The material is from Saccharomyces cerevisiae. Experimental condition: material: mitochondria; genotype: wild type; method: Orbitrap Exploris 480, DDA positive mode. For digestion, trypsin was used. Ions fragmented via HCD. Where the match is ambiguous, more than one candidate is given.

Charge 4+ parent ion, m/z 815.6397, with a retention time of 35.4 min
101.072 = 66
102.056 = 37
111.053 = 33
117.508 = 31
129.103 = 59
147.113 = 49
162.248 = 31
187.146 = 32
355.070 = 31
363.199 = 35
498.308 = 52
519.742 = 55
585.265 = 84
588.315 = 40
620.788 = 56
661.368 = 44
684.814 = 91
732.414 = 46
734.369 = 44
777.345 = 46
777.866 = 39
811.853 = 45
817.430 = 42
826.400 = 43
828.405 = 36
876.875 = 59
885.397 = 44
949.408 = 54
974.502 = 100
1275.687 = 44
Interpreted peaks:
* 147.113 = y1+
* 498.308 = y4+
* 661.368 = y5+
* 732.414 = y6+
* 974.502 = y8+
* 363.199 = y9+++
* 1275.687 = y11+
* 826.400 = b7+
* 519.742 = b9++
* 585.265 = b10++
* 620.788 = b11++
* 684.814 = b12++
* 777.345 = b14++
* 885.397 = b16++
* 949.408 = b17++
* 129.103 = y1-H2O+
* 811.853 = b15-H2O++
* 876.875 = b16-NH3++
* 101.072 = imm Q
* 102.056 = imm E
Possible sequences: {"(pyro)-QLQAQHHPDMAQQGSEQSSTLNQAYHTLK": 0.99}
Modified residues: cyclisation to pyroglutamate on the N-terminus
Calculated mass: 3258.5112 Da
Explained intensity: 76%
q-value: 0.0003
From protein: J-type co-chaperone JAC1, mitochondrial (JAC1, P53193)
Residues: 42-70
Protein's organism: Saccharomyces cerevisiae